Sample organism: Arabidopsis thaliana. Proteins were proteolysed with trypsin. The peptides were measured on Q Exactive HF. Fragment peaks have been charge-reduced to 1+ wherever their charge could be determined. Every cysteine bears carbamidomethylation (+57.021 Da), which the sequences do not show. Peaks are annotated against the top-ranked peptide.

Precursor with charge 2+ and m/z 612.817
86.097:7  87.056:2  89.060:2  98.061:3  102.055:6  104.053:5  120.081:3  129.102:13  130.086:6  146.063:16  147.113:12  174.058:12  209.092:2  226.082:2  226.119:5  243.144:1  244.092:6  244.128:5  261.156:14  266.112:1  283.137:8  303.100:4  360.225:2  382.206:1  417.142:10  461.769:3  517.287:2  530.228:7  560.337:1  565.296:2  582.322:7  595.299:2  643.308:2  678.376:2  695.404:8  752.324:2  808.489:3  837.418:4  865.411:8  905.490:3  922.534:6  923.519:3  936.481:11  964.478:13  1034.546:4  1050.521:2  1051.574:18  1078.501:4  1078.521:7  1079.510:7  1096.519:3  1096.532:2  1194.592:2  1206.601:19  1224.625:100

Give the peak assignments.
y1 147.113
y2 261.156
y3 360.225
y5 560.337
b6 752.324
b7 865.411
b8 964.478
b9 1078.521
y1-H2O 129.102
y1-NH3 130.086
y2-H2O 243.144
y2-NH3 244.128
a7 837.418
a8 936.481
a9 1050.521
parent 1224.625
Imm-L/I 86.097
Imm-N 87.056
Imm-E 102.055

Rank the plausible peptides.
SEVYWSLVNK
Reliability: 99%

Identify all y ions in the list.
y1, y2, y3 and y5.

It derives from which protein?
Signal transducer, putative (DUF3550/UPF0682) (At3g03570, F4J153), residues 14 to 23 (shared; other genes: 2).

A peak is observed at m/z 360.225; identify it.
For m/z 360.225, the assignment is y3: the last 3 residues (VNK), charge 1+.

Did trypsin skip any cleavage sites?
Missed sites: 0.